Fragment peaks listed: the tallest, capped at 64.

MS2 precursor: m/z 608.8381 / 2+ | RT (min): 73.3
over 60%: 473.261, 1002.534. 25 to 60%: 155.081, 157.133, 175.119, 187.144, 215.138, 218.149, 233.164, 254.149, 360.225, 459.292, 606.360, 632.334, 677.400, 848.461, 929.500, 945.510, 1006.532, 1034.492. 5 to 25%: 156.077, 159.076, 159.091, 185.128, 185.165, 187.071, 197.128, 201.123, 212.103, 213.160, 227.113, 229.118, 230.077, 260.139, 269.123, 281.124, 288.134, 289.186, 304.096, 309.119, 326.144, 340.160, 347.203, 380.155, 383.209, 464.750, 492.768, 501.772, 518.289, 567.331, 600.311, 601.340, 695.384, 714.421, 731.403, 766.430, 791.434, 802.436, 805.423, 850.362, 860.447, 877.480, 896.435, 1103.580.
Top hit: ITGPGNAFVAAAK - confident, 99%
Calculated monoisotopic mass: 1215.6612 Da
Precursor mass error: +0.4 ppm
Bonds covered: 11 of 12
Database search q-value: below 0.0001
Taxon: Ruegeria pomeroyi
Measured neutral mass: 1215.662 Da
Ions assigned: 155.081: GP internal; 159.076: TG internal; 187.144: a2; 197.128: b2-H2O; 201.123: y2-NH3; 212.103: GPG internal; 215.138: b2; 218.149: y2; 254.149: b3-H2O; 269.123: PGN internal; 289.186: y3; 326.144: GPGN internal; 340.160: PGNA internal; 360.225: y4; 459.292: y5; 464.750: y10-NH3^2; 473.261: y10^2; 501.772: y11^2; 606.360: y6; 677.400: y7; 791.434: y8; 848.461: y9; 945.510: y10; 1002.534: y11; 1103.580: y12

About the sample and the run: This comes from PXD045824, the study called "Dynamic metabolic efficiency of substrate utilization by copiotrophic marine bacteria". The study covers Alteromonas macleodii and Ruegeria pomeroyi DSS-3. Sample details: strain: DSS-3; material: cells; medium: acetate. enzyme=trypsin. These spectra were measured on Orbitrap Fusion.